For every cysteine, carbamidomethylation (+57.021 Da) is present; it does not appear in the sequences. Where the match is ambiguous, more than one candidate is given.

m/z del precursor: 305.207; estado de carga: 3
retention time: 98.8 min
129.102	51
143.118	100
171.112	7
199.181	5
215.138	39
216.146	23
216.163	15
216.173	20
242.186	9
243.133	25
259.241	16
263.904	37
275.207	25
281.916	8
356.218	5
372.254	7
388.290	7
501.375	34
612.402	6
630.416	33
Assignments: y2 +KK at 275.207, y3 +L at 388.290, y4 +L at 501.375, y5 +E at 630.416, y6++ +I at 372.254, b2 +GL at 171.112, y1-H2O at 129.102, y5-H2O at 612.402, a2 at 143.118, IE-CO internal at 215.138, LK internal at 242.186, IE internal at 243.133, LIE internal at 356.218
Putative peptide: GLIELLKK
P(correct): 98%
Modifications: none
Elemental formula: C43H80N10O11
Calculated mass: 912.6008 Da
Matched intensity: 74%
Bond coverage: 5 of 7
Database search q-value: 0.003
Protein match: Dihydroorotate dehydrogenase (quinone) (pyrD, B9L9P6)
Location: 330-337

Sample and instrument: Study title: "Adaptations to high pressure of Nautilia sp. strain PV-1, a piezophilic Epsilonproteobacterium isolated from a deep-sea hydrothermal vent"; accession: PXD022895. The sample derives from Nautilia sp. PV-1. The sample: strain: PV-1; material: cells; genome: NZ_CP026530. Enzyme used for proteolysis: trypsin. Instrument | Q Exactive HF.